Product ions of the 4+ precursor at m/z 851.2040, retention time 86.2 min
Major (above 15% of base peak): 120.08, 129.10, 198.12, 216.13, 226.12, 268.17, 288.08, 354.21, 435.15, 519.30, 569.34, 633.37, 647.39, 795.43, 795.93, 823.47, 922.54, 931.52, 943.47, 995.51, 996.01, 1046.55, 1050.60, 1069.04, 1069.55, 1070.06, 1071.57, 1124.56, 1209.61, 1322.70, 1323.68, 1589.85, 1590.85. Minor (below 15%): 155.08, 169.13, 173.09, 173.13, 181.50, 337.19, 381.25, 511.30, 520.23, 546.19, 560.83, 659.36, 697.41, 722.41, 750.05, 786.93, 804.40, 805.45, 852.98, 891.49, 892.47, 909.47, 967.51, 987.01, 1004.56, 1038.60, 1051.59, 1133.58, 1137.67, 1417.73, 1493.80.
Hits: {"SKPQKPVTATVQFGDDLPGLLYDFHKPFQK": "90%"}
Chemical formula: C159H241N39O44; Calculated mass: 3400.7820 Da; Mass error: +1.4 ppm; Matched intensity: 70%; Observed mass: 3400.787 Da
Fragment matches:
- y1-H2O, 129.10
- y13^2 isotope, 795.93
- y4, 519.30
- y13^2, 795.43
- y13 isotope, 1590.85
- b2, 216.13
- y13, 1589.85
- y18^2 isotope, 1069.55
- y17^2 isotope, 996.01
- internal KPQ, 354.21
- y19-NH3^2, 1124.56
- y9, 1209.61
- y5, 647.39
- y10, 1322.70
- y17^2, 995.51
- y8, 1046.55
- y7, 931.52
- internal FGDD, 435.15
- b12^2, 633.37
- b5, 569.34
- internal LPG, 268.17
- y18^2, 1069.04
- b2-H2O, 198.12
- internal GDD, 288.08
- immonium F, 120.08
- b11, 1137.67
- internal LPGL, 381.25
- y13-NH3^2, 786.93
- b10, 1038.60
- b11-NH3^2, 560.83
- b10-NH3^2, 511.30
- y15^2, 909.47
- y17-NH3^2, 987.01

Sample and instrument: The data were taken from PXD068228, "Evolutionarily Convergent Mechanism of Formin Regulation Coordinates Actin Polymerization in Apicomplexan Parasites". This sample is of Toxoplasma gondii ME49 origin. The digestion used trypsin. Mass spectrometer: Orbitrap Eclipse.